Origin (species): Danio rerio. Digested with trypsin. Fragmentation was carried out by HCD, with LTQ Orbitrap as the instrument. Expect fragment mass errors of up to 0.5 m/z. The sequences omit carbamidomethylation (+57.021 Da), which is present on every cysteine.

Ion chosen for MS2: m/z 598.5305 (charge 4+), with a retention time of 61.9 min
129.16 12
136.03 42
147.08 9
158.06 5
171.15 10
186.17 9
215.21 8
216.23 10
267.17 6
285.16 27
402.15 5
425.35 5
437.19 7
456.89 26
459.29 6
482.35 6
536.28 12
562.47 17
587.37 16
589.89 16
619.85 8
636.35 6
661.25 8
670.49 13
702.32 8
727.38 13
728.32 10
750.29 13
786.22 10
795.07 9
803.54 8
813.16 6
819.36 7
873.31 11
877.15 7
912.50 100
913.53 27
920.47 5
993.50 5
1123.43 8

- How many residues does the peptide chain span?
  Residues: 20.

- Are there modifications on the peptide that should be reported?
  No, none to report.

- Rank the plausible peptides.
  KIEESYSTNTDSYAEHFIEK (high, 99%)

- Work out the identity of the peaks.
  136.03 -> imm(Y) | 562.47 -> y9 2+ | 587.37 -> b5 | 727.38 -> y12 2+ | 750.29 -> b6 | 670.49 -> y11 2+ | 129.16 -> y1-H2O | 536.28 -> y4 | 873.31 -> y7 | 786.22 -> b14-H2O 2+ | 186.17 -> b3 2+ | 147.08 -> y1 | 619.85 -> y10 2+ | 661.25 -> y11-H2O 2+ | 819.36 -> b7-H2O | 437.19 -> y7 2+ | 482.35 -> b4-H2O | 402.15 -> y6 2+ | 920.47 -> b8-H2O

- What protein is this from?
  Basigin (bsg, A0A0R4ICR8), residues 180 to 199.

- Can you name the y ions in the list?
  y1, y4, y6, y7, y9, y10, y11 and y12.

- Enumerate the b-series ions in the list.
  b3, b5 and b6.